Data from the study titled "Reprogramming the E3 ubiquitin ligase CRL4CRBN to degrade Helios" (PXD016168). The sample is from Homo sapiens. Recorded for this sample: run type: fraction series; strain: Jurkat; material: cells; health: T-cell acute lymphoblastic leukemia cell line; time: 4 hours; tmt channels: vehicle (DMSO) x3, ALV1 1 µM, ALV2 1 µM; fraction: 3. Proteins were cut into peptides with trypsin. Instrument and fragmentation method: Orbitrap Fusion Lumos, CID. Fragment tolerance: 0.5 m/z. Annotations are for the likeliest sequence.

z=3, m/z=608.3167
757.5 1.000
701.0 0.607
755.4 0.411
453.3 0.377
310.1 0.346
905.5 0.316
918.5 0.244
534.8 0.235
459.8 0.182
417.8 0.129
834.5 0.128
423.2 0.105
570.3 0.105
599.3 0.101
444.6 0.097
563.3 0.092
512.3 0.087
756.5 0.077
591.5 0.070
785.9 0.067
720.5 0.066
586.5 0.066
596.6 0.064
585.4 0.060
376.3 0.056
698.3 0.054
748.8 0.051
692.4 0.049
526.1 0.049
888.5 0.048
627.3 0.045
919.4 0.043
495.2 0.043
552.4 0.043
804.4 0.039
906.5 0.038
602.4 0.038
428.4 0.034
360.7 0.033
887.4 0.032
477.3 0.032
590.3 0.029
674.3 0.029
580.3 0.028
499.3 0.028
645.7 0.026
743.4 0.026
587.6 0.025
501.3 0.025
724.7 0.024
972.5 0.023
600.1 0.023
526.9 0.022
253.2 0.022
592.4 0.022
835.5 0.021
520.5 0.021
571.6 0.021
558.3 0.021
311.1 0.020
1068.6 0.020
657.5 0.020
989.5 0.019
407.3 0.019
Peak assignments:
| m/z | ion |
|---|---|
| 253.2 | y2+ |
| 310.1 | y3+ |
| 423.2 | y4+ |
| 570.3 | y5+ |
| 755.4 | y7+ |
| 918.5 | y8+ |
| 459.8 | y8++ |
| 989.5 | y9+ |
| 495.2 | y9++ |
| 428.4 | b2+ |
| 591.5 | b3+ |
| 720.5 | b4+ |
| 834.5 | b5+ |
| 417.8 | b5++ |
| 905.5 | b6+ |
| 453.3 | b6++ |
| 1068.6 | b7+ |
| 534.8 | b7++ |
| 563.3 | b8++ |
| 627.3 | b9++ |
| 701.0 | b10++ |
| 757.5 | b11++ |
| 785.9 | b12++ |
| 972.5 | y9-NH3+ |
| 592.4 | b3+ M+1 |
| 756.5 | y7+ M+1 |
| 835.5 | b5+ M+1 |
| 906.5 | b6+ M+1 |
| 919.4 | y8+ M+1 |
Leading candidate: (+229.16)-VVYENAYGQFIGPH
Posterior probability: 99%
Lower-ranked matches: none found
Modifications: a TMT 6/10/11-plex tag on the N-terminus | Chemical formula: C83[13C]4H124N19[15N]O23 | Theoretical neutral mass: 1821.9253 Da | Mass error: +1.6 ppm | Matched intensity: 78% | Source protein: Thioredoxin reductase 1, cytoplasmic (TXNRD1, Q16881) | Protein positions: 275-288 | Protein's organism: Homo sapiens | Precursor neutral mass: 1821.928 Da | Cleavage: one end was not made by the enzyme